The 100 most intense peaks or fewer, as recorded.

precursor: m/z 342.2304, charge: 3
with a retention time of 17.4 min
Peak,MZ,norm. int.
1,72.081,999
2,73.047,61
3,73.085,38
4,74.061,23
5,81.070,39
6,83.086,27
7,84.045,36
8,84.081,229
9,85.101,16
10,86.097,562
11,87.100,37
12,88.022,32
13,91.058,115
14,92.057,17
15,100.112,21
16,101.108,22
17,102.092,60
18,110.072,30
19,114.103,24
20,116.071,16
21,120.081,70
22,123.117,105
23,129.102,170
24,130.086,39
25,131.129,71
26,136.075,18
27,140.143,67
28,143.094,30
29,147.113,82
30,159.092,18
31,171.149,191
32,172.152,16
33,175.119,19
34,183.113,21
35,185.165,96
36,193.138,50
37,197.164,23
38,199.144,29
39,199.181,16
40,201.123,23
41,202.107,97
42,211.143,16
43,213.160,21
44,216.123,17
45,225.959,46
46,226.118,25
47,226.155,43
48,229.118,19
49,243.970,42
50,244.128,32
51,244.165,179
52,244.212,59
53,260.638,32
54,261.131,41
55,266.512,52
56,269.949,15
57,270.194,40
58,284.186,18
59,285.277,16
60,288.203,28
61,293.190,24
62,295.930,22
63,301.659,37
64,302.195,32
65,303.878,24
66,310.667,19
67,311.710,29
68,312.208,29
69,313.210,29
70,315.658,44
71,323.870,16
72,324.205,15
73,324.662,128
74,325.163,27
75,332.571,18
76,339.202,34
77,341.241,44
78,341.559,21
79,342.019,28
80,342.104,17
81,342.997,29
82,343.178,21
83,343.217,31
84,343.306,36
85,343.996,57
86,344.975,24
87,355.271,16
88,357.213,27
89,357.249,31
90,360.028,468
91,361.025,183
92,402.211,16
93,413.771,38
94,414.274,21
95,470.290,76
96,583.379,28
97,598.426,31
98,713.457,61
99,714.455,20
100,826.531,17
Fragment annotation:
147.113,y1 +K
74.061,y1²⁺
244.165,y2 +P
357.249,y3 +L
598.426,y5 +KL
713.457,y6 +D
826.531,y7 +L
413.771,y7²⁺
199.144,b2 +VV
129.102,y1-H2O
130.086,y1-NH3
226.155,y2-H2O
171.149,a2
355.271,KLL internal
357.213,LDK internal
72.081,imm V
84.081,imm K-NH3
86.097,imm L/I
101.108,imm K
73.085,imm V 13C
87.100,imm L/I 13C
172.152,a2 13C
414.274,y7²⁺ 13C
714.455,y6 13C
ID: VVLDKLLPK
Reliability: 98%
PTMs: none | Precursor mass error: +0.1 ppm | Cleavages seen: 6 of 8 | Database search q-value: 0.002 | Protein: SWI/SNF-related matrix-associated actin-dependent regulator of chromatin subfamily A member 5 (SMARCA5, O60264) | Protein positions: 486-494 | Species: Homo sapiens | Measured neutral mass: 1023.669 Da

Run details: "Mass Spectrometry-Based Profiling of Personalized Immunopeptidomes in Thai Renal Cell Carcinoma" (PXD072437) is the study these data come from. organism=Homo sapiens. Immunopeptidomes of renal cell carcinoma tumours from 13 patients were profiled to find tumour-specific HLA class I ligands and neoantigens. Patient exome sequencing gave personalised protein databases. Peptides were identified by database search and de novo sequencing, and each tumour's peptides were fractionated and run as a fraction series. Sample details: material: kidney tumour tissue; clinical group: renal cell carcinoma; extract: HLA class I immunopeptides (W6/32 immunoprecipitation); fraction: 4. No enzymatic digestion preceded the measurement of these peptides. The experiment used Q Exactive HF as its mass spectrometer.